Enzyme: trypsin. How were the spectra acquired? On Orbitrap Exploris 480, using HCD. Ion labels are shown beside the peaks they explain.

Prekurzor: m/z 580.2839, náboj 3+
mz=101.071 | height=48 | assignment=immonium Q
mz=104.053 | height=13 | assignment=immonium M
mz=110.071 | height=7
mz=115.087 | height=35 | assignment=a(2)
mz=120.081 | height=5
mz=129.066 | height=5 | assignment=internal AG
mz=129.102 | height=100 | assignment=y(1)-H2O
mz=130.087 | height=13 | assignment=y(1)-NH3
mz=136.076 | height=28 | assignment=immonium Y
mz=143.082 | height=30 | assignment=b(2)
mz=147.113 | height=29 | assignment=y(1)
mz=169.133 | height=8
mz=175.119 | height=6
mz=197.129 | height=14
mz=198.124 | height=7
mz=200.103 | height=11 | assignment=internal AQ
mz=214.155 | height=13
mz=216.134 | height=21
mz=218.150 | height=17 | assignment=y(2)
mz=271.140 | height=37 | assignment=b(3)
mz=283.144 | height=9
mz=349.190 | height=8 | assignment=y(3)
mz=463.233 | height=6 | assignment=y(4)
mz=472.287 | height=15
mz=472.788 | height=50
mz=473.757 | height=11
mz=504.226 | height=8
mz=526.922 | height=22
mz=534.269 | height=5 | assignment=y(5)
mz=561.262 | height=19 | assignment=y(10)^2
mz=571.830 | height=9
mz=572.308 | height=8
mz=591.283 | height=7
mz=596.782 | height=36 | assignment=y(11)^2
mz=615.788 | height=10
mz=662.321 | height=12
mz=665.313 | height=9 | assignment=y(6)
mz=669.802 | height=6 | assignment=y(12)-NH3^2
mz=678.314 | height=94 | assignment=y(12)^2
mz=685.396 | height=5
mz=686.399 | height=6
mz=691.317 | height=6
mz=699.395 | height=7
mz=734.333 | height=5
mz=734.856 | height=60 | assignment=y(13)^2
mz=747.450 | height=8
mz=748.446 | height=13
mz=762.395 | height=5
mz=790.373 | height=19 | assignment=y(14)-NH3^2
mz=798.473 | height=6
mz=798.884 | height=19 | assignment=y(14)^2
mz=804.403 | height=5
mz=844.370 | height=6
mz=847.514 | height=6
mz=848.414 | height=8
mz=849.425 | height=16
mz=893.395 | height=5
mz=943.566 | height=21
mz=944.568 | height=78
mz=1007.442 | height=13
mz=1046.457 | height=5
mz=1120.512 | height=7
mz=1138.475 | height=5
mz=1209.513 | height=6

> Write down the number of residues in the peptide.
Residue count: 16.

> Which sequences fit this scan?
AAQIYAGRQDMANMAK - 0.99

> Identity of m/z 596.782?
For m/z 596.782, the assignment is y(11)^2: the last 11 residues (AGRQDMANMAK), charge 2+.

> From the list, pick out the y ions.
y1, y2, y3, y4, y5, y6, y10, y11, y12, y13 and y14.

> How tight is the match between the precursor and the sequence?
The theoretical value, m/z 580.2836, yields a relative error of +0.5 ppm.

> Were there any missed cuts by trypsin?
1 missed: after R8.